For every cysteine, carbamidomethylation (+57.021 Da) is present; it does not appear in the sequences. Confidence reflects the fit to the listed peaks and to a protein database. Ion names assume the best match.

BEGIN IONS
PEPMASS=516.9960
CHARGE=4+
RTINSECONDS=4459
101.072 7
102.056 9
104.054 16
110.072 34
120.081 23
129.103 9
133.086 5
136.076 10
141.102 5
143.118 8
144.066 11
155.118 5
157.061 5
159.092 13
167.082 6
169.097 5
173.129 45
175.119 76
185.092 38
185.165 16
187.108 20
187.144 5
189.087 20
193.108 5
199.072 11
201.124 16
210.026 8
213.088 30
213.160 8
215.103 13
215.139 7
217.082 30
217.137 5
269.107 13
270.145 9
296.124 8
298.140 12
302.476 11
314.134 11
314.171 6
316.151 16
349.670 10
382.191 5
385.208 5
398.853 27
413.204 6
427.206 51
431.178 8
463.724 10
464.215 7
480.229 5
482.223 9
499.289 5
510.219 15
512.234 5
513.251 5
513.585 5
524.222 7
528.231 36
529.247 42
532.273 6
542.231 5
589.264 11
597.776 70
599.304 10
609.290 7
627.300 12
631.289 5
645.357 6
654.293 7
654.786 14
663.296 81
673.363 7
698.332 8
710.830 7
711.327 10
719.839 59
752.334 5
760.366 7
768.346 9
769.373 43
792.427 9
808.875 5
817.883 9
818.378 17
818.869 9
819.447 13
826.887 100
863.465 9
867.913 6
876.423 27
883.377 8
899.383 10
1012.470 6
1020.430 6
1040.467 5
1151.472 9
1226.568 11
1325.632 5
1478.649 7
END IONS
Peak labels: y13++ at 826.887; y10++ at 663.296; y1 at 175.119; y9++ at 597.776; y11++ at 719.839; y3 at 427.206; internal TV-CO at 173.129; y12++ at 769.373; y8++ at 529.247; a2 at 185.092; b5 at 528.231; imm(H) at 110.072; internal DT at 217.082; b2 at 213.088; y9+++ at 398.853; y14++ at 876.423; internal DT-CO at 189.087; internal VD-CO at 187.108; y13-NH3++ at 818.378; internal TV at 201.124; internal VI-CO at 185.165; imm(M) at 104.054; internal DTV at 316.151; b5-H2O at 510.219; y10-NH3++ at 654.786; internal VD at 215.103; internal MH at 269.107; internal DTV-H2O at 298.140; b6 at 627.300; b3 at 314.134; internal DT-H2O at 199.072; y9-NH3++ at 589.264; y7++ at 463.724; y11-NH3++ at 711.327; a6 at 599.304; y5++ at 349.670; y13-H2O++ at 817.883; internal DTVD at 431.178; internal VI at 213.160; b3-H2O at 296.124; y5 at 698.332; y10-H2O++ at 654.293; y12-H2O++ at 760.366; b6-H2O at 609.290; y4-H2O at 524.222; y11-H2O++ at 710.830; internal VDV at 314.171; b4 at 413.204; y14-NH3++ at 867.913; y12+++ isotope at 513.585; y8-NH3 at 1040.467; y11+++ at 480.229; y12+++ at 513.251; internal IMH at 382.191; a4 at 385.208; y4 at 542.231
Proposed peptide: PDTVDVIMHMLDRDHDR
Estimated confidence: confident
PTMs: none
Theoretical neutral mass: 2063.9517 Da
Bond coverage: 13 of 16
Protein: Filaggrin-2 (FLG2, Q5D862)
Taxon: Homo sapiens
Peptide ends: one end was not made by the enzyme

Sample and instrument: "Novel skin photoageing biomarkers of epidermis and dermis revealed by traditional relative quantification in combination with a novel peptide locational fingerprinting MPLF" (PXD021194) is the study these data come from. Sample: Homo sapiens. Experimental condition: material: skin epidermis. Enzyme: trypsin. Spectra from Q Exactive, fragmentation method HCD.